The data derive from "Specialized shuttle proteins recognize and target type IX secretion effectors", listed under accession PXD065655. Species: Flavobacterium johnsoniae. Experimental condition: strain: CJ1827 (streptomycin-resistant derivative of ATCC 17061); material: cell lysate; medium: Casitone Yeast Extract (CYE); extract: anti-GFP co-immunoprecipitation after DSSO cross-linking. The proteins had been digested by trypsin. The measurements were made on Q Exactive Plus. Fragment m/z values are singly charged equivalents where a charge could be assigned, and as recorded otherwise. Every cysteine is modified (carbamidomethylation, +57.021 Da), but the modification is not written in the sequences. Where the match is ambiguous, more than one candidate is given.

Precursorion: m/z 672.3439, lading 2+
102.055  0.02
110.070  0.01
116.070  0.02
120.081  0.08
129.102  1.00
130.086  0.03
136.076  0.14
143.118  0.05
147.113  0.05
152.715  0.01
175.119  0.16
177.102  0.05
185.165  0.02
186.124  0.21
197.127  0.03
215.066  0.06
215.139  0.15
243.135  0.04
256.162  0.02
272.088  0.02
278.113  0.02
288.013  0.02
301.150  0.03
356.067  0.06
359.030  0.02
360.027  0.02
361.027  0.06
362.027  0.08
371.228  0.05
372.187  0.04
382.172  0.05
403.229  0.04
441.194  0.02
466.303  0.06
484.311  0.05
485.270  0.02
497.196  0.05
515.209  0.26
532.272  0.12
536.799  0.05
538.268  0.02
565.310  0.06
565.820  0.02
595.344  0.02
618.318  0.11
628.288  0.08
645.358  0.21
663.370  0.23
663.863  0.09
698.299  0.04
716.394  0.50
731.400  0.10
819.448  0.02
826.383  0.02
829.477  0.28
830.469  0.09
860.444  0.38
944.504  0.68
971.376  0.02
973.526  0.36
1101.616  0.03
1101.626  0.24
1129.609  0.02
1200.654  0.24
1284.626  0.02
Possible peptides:
1. [Formyl]-DAGKDIALEVER (80%)
Measured neutral mass: 1342.673 Da
Fragment assignments:
102.06	immonium E
175.12	y(1)
186.12	internal GK
215.07	b(2)
215.14	internal LE-CO
243.14	internal LE
272.09	b(3)
301.15	internal GKD
372.19	internal AGKD
382.17	b(4)-H2O
403.23	y(3)
497.20	b(5)-H2O
515.21	b(5)
532.27	y(4)
536.80	y(9)²⁺
565.31	y(10)²⁺
628.29	b(6)
645.36	y(5)
716.39	y(6)
829.48	y(7)
944.50	y(8)
1129.61	y(10)
1200.65	y(11)